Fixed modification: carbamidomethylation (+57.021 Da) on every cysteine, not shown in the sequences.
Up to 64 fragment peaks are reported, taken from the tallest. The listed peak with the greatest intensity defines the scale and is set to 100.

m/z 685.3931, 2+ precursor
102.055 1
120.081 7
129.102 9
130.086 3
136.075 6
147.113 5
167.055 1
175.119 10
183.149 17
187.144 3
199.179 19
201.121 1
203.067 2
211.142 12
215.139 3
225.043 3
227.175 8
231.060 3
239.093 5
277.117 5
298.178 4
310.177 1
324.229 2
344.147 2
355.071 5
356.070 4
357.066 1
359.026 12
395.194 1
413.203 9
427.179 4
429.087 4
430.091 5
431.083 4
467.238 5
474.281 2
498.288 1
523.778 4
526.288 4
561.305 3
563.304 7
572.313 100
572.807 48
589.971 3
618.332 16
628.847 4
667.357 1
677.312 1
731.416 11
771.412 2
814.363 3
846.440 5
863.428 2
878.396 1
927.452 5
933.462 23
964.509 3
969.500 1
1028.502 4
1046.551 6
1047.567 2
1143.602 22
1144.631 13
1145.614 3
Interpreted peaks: 175.119 [y1], 474.281 [y5], 561.305 [y6], 618.332 [y7], 731.416 [y8], 846.440 [y9], 933.462 [y10], 467.238 [y10++], 1046.551 [y11], 523.778 [y11++], 1143.602 [y12], 572.313 [y12++], 628.847 [y13++], 227.175 [b2], 324.229 [b3], 563.304 [y12-H2O++], 199.179 [a2], 183.149 [int LP-CO], 201.121 [int LS], 203.067 [int SD], 211.142 [int LP], 413.203 [int PLSD], 526.288 [int PLSDL]
Putative IDs:
* LLPLSDLGSGGGKR	99%
Error: -0.6 ppm | Matched intensity: 60% | Bonds covered: 10 of 13 | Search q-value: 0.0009 | Source protein: ATP synthase gamma chain (atpG, P37810) | Residues: 188-201 | Protein's organism: Bacillus subtilis | Order not fixed by the main ion series: G10-K13

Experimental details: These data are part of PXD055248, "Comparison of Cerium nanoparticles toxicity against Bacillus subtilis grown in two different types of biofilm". In terms of species, the sample is from Bacillus subtilis. Recorded for this sample: strain: NCIB3610. Proteins were proteolysed with trypsin. The instrument used was Q Exactive.